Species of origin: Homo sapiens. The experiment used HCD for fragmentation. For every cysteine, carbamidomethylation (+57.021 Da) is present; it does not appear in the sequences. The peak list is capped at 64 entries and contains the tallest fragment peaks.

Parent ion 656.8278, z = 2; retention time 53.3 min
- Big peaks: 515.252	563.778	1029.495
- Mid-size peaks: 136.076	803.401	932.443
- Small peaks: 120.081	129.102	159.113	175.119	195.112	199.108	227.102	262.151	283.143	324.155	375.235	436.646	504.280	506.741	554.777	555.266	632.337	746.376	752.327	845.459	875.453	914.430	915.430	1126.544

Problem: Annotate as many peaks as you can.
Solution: 175.119: y_1, 262.151: y_2, 375.235: y_3, 504.280: y_4, 632.337: y_5, 746.376: y_6, 803.401: y_7, 932.443: y_8, 1029.495: y_9, 515.252: y_9²⁺, 1126.544: y_10, 563.778: y_10²⁺, 914.430: y_8-H2O, 506.741: y_9-NH3²⁺, 554.777: y_10-H2O²⁺, 555.266: y_10-NH3²⁺, 159.113: a_2, 195.112: PP internal, 199.108: PE-CO internal, 227.102: PE internal, 324.155: PPE internal

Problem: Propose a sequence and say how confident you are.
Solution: VSPPEGNQEISR
Confidence: 99%